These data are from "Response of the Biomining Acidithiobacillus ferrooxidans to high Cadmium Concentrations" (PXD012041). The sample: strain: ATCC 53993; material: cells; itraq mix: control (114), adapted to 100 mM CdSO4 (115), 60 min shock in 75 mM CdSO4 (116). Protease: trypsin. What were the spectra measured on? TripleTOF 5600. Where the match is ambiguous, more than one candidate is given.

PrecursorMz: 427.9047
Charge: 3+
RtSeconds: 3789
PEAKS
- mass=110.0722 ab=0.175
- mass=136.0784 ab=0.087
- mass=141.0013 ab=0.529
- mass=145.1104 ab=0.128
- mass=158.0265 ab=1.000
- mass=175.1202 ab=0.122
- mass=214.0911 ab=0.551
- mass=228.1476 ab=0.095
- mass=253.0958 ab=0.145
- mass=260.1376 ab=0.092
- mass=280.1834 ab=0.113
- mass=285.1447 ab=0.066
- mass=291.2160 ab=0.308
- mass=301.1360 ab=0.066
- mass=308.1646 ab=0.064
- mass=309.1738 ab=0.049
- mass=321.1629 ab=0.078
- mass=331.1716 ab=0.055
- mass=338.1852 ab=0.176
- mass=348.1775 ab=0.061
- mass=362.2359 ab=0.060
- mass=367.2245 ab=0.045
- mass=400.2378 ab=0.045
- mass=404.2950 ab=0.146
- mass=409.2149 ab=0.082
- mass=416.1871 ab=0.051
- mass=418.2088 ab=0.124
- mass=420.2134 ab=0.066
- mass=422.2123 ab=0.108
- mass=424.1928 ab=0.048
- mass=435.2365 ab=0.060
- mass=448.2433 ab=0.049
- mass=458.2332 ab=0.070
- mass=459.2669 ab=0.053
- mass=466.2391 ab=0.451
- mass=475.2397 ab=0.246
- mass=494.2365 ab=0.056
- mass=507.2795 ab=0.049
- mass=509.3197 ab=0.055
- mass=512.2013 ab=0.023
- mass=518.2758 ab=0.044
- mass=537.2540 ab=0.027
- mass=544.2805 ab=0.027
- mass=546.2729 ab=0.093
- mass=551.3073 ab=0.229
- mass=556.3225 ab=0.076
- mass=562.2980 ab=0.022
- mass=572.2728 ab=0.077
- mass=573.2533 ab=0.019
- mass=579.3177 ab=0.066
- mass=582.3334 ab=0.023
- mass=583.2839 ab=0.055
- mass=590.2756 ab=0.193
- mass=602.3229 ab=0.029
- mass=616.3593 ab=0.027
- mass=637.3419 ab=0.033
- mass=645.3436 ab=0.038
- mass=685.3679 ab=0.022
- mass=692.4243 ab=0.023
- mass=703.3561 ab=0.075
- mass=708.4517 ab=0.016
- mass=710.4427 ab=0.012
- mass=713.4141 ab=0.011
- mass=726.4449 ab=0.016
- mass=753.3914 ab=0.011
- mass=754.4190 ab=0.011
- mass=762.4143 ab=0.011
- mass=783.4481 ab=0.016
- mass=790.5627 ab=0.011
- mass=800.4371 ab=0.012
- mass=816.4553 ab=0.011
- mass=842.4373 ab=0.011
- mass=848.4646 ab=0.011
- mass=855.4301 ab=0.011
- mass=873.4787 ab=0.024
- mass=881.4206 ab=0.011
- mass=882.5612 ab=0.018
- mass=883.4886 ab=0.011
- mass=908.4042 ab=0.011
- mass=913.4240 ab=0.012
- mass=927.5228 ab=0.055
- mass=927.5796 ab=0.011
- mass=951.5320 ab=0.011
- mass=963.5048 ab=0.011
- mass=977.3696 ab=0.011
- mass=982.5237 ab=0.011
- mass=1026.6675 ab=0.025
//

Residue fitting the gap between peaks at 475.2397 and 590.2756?
Measured gap 115.0359 versus residue mass 115.0269: a match to aspartate (D).

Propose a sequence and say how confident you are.
[iTRAQ4plex]-YTGIIDHYR
How sure: high
Alternatives: n/a

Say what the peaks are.
* 466.2391 = b(3)
* 475.2397 = y(3)
* 590.2756 = y(4)
* 338.1852 = y(2)
* 110.0722 = H immonium
* 145.1104 = cleaved tag
* 175.1202 = y(1)
* 422.2123 = precursor-NH3^3
* 136.0784 = Y immonium
* 409.2149 = b(2)
* 703.3561 = y(5)
* 579.3177 = b(4)
* 855.4301 = y(7)-H2O

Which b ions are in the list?
b2, b3 and b4.

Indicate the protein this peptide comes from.
Threonine synthase (DN052_05870, A0A2W1KL07), residues 4 to 12 (shared; other genes: 1).